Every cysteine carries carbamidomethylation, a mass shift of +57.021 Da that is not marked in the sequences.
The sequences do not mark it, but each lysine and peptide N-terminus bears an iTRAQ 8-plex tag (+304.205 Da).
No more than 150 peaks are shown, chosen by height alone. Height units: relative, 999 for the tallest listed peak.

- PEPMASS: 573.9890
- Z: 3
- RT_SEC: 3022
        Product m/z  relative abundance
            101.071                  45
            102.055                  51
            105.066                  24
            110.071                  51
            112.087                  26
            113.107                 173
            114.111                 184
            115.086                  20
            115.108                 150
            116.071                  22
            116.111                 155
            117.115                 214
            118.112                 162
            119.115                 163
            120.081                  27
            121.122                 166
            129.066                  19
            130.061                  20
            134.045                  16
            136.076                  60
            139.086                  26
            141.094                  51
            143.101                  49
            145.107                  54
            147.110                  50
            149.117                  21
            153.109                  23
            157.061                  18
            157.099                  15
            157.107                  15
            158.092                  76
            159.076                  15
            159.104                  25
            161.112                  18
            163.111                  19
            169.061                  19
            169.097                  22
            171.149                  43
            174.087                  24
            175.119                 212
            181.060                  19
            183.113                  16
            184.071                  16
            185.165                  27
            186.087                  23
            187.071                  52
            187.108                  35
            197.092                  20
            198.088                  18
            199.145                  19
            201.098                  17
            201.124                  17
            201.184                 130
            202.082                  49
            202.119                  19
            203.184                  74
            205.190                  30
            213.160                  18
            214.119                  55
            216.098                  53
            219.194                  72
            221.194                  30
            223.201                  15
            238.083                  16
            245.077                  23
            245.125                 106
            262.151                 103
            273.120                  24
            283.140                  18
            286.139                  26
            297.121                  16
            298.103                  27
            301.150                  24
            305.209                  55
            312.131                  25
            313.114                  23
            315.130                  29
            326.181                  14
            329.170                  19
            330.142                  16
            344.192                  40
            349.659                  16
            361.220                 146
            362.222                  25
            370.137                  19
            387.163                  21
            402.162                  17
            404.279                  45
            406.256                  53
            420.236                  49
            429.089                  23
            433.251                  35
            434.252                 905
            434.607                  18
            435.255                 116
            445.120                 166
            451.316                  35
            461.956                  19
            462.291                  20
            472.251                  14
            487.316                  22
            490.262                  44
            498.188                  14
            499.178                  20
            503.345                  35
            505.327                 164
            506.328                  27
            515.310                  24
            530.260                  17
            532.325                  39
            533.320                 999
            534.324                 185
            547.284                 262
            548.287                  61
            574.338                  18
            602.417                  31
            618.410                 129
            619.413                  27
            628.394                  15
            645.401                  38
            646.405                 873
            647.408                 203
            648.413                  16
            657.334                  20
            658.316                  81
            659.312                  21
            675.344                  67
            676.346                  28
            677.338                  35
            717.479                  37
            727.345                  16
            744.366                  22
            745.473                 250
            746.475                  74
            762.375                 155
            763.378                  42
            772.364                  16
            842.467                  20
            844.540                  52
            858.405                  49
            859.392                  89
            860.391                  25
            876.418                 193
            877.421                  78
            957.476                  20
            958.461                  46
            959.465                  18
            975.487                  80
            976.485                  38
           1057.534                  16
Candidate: EVLVVNSQGEVSR
Probability correct: 99%
Monoisotopic mass: 1718.9470 Da
Mass error: -1.0 ppm
Share of listed intensity explained: 82%
Backbone bonds with an ion: 12 of 12
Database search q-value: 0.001
Precursor neutral mass: 1718.945 Da
Peak identities:
* 101.071 = imm Q
* 102.055 = imm E
* 112.087 = imm R-NH3
* 113.107 = reporter
* 114.111 = reporter
* 115.108 = reporter
* 116.111 = reporter
* 117.115 = reporter
* 118.112 = reporter
* 119.115 = reporter
* 121.122 = reporter
* 157.107 = y(1)-H2O
* 158.092 = y(1)-NH3
* 159.076 = int. GE-CO
* 169.061 = int. GE-H2O
* 169.097 = int. VS-H2O
* 171.149 = int. VV-CO
* 174.087 = int. NS-CO
* 175.119 = y(1)
* 184.071 = int. NS-H2O
* 185.165 = int. VL-CO
* 186.087 = int. QG
* 187.071 = int. GE
* 187.108 = int. VS
* 198.088 = int. SQ-H2O
* 199.145 = int. VV
* 202.082 = int. NS
* 213.160 = int. VL
* 214.119 = int. VN
* 216.098 = int. SQ
* 245.125 = y(2)-NH3
* 262.151 = y(2)
* 273.120 = int. SQG
* 283.140 = int. VNS-H2O
* 286.139 = int. GEV
* 297.121 = int. QGE-H2O
* 301.150 = int. VNS
* 305.209 = cleaved tag
* 312.131 = int. NSQ-H2O
* 315.130 = int. QGE
* 329.170 = y(6)-H2O^2
* 330.142 = int. NSQ
* 344.192 = y(3)-NH3
* 361.220 = y(3)
* 362.222 = y(3)+i
* 387.163 = int. NSQG
* 402.162 = int. SQGE
* 406.256 = a(1)
* 434.252 = b(1)
* 435.255 = b(1)+i
* 472.251 = y(4)-H2O
* 490.262 = y(4)
* 505.327 = a(2)
* 506.328 = a(2)+i
* 515.310 = b(2)-H2O
* 530.260 = y(5)-NH3
* 533.320 = b(2)
* 534.324 = b(2)+i
* 547.284 = y(5)
* 548.287 = y(5)+i
* 618.410 = a(3)
* 619.413 = a(3)+i
* 628.394 = b(3)-H2O
* 646.405 = b(3)
* 647.408 = b(3)+i
* 648.413 = b(3)+2i
* 657.334 = y(6)-H2O
* 658.316 = y(6)-NH3
* 659.312 = y(6)-NH3+i
* 675.344 = y(6)
* 676.346 = y(6)+i
* 717.479 = a(4)
* 744.366 = y(7)-H2O
* 745.473 = b(4)
* 746.475 = b(4)+i
* 762.375 = y(7)
* 763.378 = y(7)+i
* 844.540 = b(5)
* 858.405 = y(8)-H2O
* 859.392 = y(8)-NH3
* 860.391 = y(8)-NH3+i
* 876.418 = y(8)
* 877.421 = y(8)+i
* 957.476 = y(9)-H2O
* 958.461 = y(9)-NH3
* 959.465 = y(9)-NH3+i
* 975.487 = y(9)
* 976.485 = y(9)+i
* 1057.534 = y(10)-NH3

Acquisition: The sample was taken from Rattus rattus. Experimental condition: material: INS-1E insulinoma cells; strain: INS-1E. Protein cleavage by trypsin. How were the spectra acquired? On LTQ Orbitrap Velos, using HCD.